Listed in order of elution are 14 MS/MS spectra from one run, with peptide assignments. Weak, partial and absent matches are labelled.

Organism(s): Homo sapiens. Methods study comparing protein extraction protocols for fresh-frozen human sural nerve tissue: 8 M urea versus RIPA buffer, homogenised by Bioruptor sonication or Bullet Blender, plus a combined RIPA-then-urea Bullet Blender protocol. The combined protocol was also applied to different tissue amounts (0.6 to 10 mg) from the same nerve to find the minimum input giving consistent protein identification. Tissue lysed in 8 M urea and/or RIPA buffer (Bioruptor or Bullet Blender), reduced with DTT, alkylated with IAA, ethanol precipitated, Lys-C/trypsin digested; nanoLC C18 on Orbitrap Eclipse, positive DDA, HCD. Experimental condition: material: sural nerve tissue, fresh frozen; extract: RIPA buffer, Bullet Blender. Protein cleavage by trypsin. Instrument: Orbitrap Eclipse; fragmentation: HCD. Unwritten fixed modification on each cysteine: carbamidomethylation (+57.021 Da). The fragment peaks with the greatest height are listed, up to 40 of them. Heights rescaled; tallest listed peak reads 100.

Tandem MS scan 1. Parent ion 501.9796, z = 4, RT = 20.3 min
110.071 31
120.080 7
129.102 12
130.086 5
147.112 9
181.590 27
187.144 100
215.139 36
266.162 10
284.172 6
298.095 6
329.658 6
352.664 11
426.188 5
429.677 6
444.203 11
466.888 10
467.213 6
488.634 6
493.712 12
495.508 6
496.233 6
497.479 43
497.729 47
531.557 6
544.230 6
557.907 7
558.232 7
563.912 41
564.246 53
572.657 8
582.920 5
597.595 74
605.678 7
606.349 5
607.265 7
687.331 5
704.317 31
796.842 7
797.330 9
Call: TLTPGGHAEHDGQPYCHK
P(correct): 0.90
Ions assigned: H immonium (110.071); y1-H2O (129.102); y1-NH3 (130.086); y1 (147.112); a2 (187.144); b2 (215.139); y2-H2O (266.162); y2 (284.172); internal CH (298.095); y5++ (352.664); y3 (444.203); b14+++ (466.888); y8-H2O++ (493.712); prec-H2O++++ (497.479); prec-NH3++++ (497.729); y14+++ (531.557); y15+++ (563.912); y15+++ isotope (564.246); y16+++ (597.595); y4 (607.265); y5 (704.317); y14++ (796.842)

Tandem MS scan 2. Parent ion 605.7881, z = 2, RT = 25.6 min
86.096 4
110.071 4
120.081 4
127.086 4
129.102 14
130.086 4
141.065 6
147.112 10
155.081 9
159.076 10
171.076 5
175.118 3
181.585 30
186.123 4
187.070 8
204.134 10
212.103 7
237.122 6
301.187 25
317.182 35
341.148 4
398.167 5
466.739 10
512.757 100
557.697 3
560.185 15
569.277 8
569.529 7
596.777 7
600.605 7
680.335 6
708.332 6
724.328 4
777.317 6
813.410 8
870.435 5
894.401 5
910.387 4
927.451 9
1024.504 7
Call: GEPGGPGADGVP(ox)GK
P(correct): 0.35
Not ruled out: GEPGGP(ox)GADGVPGK 0.35
Ions assigned (top candidate): internal PG-CO (127.086); y1-H2O (129.102); y1-NH3 (130.086); y1 (147.112); internal PG (155.081); a2 (159.076); internal P(ox)G (171.076); y2-H2O (186.123); b2 (187.070); y2 (204.134); internal PGG (212.103); y3 (317.182); b4 (341.148); b5 (398.167); y12++ (512.757); prec-H2O++ (596.777); b10-H2O (777.317); y9 (813.410); y10 (870.435); b11 (894.401); y11 (927.451); y12 (1024.504)

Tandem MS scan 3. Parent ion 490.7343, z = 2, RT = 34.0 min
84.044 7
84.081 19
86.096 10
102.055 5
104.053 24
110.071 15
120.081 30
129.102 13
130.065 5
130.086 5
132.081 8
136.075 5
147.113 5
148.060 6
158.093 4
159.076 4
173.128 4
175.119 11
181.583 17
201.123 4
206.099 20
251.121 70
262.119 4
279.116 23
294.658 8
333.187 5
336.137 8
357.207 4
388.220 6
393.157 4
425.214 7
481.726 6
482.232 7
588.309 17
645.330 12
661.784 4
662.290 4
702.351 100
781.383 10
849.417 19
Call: MFGGPGTASR
P(correct): 0.99
Ions assigned: M immonium (104.053); F immonium (120.081); y1-NH3 (158.093); internal GT (159.076); y1 (175.119); a2 (251.121); internal FGG (262.119); b2 (279.116); y6++ (294.658); y3 (333.187); b3 (336.137); b4 (393.157); y9++ (425.214); prec-H2O++ (481.726); prec-H2O++ isotope (482.232); y6 (588.309); y7 (645.330); y8 (702.351); y9 (849.417)

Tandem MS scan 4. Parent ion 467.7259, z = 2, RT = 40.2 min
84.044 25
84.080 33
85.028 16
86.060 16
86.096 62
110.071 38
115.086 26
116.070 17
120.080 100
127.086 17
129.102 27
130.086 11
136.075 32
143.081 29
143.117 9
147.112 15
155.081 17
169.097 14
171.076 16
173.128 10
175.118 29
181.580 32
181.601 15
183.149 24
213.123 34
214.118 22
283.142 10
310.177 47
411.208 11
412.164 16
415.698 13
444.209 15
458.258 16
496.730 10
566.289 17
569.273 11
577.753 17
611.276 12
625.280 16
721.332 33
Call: AAAPGPCPPP
P(correct): 0.99
Ions assigned: a2 (115.086); y1 (116.070); b2 (143.081); y2 (213.123); b3 (214.118); y3 (310.177); internal PGPC (412.164); b7 (625.280); y7 (721.332)

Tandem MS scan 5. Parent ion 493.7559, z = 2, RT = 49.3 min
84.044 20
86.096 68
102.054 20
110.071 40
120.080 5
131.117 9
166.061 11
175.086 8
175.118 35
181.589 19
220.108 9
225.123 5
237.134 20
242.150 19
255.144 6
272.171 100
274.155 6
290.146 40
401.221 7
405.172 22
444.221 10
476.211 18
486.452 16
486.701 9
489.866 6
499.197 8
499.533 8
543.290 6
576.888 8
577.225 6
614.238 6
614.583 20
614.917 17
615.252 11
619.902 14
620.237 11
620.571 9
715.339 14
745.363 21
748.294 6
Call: IQW(ox)VGDPR
P(correct): 0.75
Ions assigned: Q-NH3 immonium (84.044); L/I immonium (86.096); y1 (175.118); b2-NH3 (225.123); b2 (242.150); y2-NH3 (255.144); y2 (272.171); b3 (444.221); b4 (543.290); b6 (715.339); y6 (745.363)

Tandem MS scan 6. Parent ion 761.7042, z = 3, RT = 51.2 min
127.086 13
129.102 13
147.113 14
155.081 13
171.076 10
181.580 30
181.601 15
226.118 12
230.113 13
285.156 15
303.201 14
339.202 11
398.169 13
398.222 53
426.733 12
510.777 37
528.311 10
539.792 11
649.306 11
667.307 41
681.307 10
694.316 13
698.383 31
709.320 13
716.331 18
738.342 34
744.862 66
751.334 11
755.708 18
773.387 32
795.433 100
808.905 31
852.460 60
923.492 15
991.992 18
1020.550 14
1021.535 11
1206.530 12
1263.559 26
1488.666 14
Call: GEGGPP(ox)GVAGPP(ox)GGSGPAGPP(ox)GPQGVK
P(correct): 0.65
Ions assigned: internal GP-CO (127.086); y1-H2O (129.102); y1 (147.113); internal GP (155.081); internal P(ox)G (171.076); internal PQ (226.118); internal QGV (285.156); y3 (303.201); b5 (398.169); y8++ (398.222); y9++ (426.733); y11++ (510.777); y5 (528.311); b8 (667.307); y7 (698.383); b9 (738.342); y17++ (744.862); prec-H2O+++ (755.708); y18++ (773.387); y8 (795.433); y19++ (808.905); y9 (852.460); y10 (923.492); y23++ (991.992); y11 (1020.550); b15 (1206.530); b16 (1263.559); b19 (1488.666)

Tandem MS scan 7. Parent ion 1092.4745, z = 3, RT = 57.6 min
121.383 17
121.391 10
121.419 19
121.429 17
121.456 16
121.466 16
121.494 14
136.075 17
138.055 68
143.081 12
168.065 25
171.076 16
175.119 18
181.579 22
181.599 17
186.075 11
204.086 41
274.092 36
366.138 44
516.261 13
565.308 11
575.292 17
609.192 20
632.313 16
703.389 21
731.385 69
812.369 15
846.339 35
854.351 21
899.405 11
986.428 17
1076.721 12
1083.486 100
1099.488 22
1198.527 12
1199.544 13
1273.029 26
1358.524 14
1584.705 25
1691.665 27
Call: GPP(ox)GHLGVP(ox)GP(ox)QGP(ox)SGQP(ox)GYCDPSSCSAYGVR
P(correct): 0.25
Not ruled out: GP(ox)PGHLGVP(ox)GP(ox)QGP(ox)SGQP(ox)GYCDPSSCSAYGVR 0.15
Ions assigned (top candidate): Y immonium (136.075); internal P(ox)G-CO (143.081); internal P(ox)G (171.076); y1 (175.119); y5 (565.308); b6 (575.292); internal P(ox)GYCD (609.192); b7 (632.313); a8 (703.389); b8 (731.385); y7 (812.369); y15++ (846.339); y8 (899.405); y9 (986.428); y10 (1083.486); y11 (1198.527); y24++ (1273.029); y12 (1358.524); y15 (1691.665)

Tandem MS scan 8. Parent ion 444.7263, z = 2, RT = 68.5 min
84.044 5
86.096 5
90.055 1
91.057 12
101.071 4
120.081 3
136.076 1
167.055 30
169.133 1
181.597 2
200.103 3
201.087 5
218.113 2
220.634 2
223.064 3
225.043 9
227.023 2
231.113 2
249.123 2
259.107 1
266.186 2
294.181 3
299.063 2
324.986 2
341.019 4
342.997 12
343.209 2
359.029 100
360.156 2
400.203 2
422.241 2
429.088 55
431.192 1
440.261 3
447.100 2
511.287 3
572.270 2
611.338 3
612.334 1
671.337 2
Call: EFTPPVQA
P(correct): 0.85
Ions assigned: E-H2O immonium (84.044); y1 (90.055); Q immonium (101.071); F immonium (120.081); y2-H2O (200.103); y2-NH3 (201.087); y2 (218.113); a2 (249.123); b2-H2O (259.107); b3-H2O (360.156); y5 (511.287); b5 (572.270); y6 (612.334); b6 (671.337)

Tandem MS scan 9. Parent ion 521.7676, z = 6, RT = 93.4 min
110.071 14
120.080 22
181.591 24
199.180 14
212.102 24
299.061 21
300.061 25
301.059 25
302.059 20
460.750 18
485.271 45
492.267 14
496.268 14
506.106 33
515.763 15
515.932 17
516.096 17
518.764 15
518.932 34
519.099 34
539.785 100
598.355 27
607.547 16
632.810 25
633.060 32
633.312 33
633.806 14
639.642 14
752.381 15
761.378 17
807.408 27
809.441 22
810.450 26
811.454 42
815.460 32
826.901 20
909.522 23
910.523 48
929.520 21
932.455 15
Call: KVADALTN(deam)AVAHVDDMPNALSALSDLHAHK
P(correct): 0.75
Ions assigned: H immonium (110.071); y8++ (460.750); b5 (485.271); y4 (492.267); y9++ (496.268); prec-H2O^6 (518.764); prec-NH3^6 (518.932); prec-NH3^6 isotope (519.099); y10++ (539.785); b6 (598.355); b15-H2O++ (752.381); b15++ (761.378); y7 (807.408); b16++ (826.901); b18++ (932.455)

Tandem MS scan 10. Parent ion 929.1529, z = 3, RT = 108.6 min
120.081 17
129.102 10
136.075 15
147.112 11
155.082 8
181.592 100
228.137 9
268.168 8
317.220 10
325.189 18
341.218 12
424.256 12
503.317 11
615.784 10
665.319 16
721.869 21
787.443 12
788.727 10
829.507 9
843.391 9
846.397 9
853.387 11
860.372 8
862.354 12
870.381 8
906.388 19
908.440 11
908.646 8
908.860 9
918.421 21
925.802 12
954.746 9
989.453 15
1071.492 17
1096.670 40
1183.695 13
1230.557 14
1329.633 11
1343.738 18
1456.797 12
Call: SDTQ(deam)RDTTPLNVLCSPGIQVVSVGIK
P(correct): 0.70
Not ruled out: SDTQRDTTPLN(deam)VLCSPGIQVVSVGIK 0.10
Ions assigned (top candidate): y1-H2O (129.102); y1 (147.112); internal PGI (268.168); y3 (317.220); internal PLN (325.189); internal IQV (341.218); internal PLNV (424.256); y5 (503.317); b11++ (615.784); b12++ (665.319); b13++ (721.869); y8 (829.507); b8 (906.388); y11 (1096.670); y12 (1183.695); b11 (1230.557); b12 (1329.633); y13 (1343.738); y14 (1456.797)

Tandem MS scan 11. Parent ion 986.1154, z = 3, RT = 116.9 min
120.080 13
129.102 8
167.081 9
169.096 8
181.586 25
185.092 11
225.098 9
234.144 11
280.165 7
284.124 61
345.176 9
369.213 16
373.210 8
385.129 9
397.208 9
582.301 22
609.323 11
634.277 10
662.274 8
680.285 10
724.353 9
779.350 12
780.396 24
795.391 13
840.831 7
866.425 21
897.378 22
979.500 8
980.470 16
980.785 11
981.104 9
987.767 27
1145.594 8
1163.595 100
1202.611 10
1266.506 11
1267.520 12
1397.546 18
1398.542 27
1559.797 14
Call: SHCIAE(-h2o)VENDEMPADLPSLAADFVESK
P(correct): 0.85
Ions assigned: F immonium (120.080); y1-H2O (129.102); internal PS-H2O (167.081); internal PA (169.096); internal PS (185.092); b2 (225.098); y2 (234.144); internal PAD (284.124); y3-H2O (345.176); internal PSLA (369.213); b3 (385.129); internal PADL (397.208); y11++ (582.301); y5 (609.323); b6-H2O (662.274); b6 (680.285); y6 (724.353); b7 (779.350); y15++ (780.396); y7 (795.391); b15++ (840.831); y8 (866.425); b16++ (897.378); y9 (979.500); y11-H2O (1145.594); y11 (1163.595); b11 (1266.506); b11 isotope (1267.520); b12 (1397.546); b12 isotope (1398.542); y15 (1559.797)

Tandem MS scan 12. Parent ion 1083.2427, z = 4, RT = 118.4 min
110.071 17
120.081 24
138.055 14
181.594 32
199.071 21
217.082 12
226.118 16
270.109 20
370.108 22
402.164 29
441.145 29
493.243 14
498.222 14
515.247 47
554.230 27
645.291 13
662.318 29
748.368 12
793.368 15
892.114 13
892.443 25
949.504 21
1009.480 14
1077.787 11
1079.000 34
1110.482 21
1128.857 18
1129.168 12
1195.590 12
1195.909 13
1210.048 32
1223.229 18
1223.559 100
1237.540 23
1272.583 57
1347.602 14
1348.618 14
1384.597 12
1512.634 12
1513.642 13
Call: DTANLFPQTSLTLHMWPDTEGTFN(deam)VECLTTDHYTGGMK
P(correct): 0.35
Not ruled out: DTANLFPQTSLTLHMWPDTEGTFNVECLTTDHYTGGMK as its M+1 isotope 0.30
Ions assigned (top candidate): H immonium (110.071); F immonium (120.081); b2-H2O (199.071); b2 (217.082); internal PQ (226.118); b3-H2O (270.109); b4 (402.164); y5 (493.243); b5-NH3 (498.222); b5 (515.247); b6-NH3 (645.291); b6 (662.318); y7 (793.368); prec-NH3++++ (1079.000); y10 (1110.482); y11 (1223.559); y22++ (1237.540); y33+++ (1272.583); y13 (1512.634); y13 isotope (1513.642)

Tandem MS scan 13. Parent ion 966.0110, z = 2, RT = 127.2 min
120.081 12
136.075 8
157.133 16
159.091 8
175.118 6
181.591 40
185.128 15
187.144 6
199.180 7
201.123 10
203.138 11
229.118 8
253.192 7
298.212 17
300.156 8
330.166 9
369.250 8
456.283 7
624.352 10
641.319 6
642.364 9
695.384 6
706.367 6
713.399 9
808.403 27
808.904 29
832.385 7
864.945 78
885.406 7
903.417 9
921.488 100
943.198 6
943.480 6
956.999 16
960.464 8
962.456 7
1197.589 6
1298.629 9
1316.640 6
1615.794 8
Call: ALLASWATQDSATLDALLA
P(correct): 0.99
Ions assigned: a2 (157.133); W immonium (159.091); b2 (185.128); y2 (203.138); b3 (298.212); internal LDA (300.156); internal TLD (330.166); b4 (369.250); b5 (456.283); b6-H2O (624.352); b6 (642.364); b7-H2O (695.384); b7 (713.399); prec-H2O++ (956.999); b12-H2O (1197.589); b13-H2O (1298.629); b13 (1316.640); b16 (1615.794)

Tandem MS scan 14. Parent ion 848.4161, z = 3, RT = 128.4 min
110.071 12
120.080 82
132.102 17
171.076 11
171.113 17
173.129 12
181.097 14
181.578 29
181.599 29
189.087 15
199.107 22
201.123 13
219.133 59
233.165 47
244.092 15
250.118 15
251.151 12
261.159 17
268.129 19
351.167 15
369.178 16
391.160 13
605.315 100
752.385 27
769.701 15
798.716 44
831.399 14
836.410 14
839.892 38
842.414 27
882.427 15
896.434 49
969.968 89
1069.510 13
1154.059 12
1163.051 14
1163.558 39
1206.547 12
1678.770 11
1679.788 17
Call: LFDQFFGEHLLESDLFPTSTSL
P(correct): 0.90
Ions assigned: H immonium (110.071); F immonium (120.080); y1 (132.102); internal TS-H2O (171.076); internal PT-CO (171.113); internal PT-H2O (181.097); internal TS (189.087); internal PT (199.107); y2-H2O (201.123); y2 (219.133); a2 (233.165); internal DQ (244.092); internal HL (251.151); b2 (261.159); internal FDQ (391.160); y6 (605.315); y7 (752.385); b14++ (839.892); prec-H2O+++ (842.414); b15++ (896.434); b16++ (969.968); b20-H2O++ (1154.059); b20++ (1163.051); b14 (1678.770)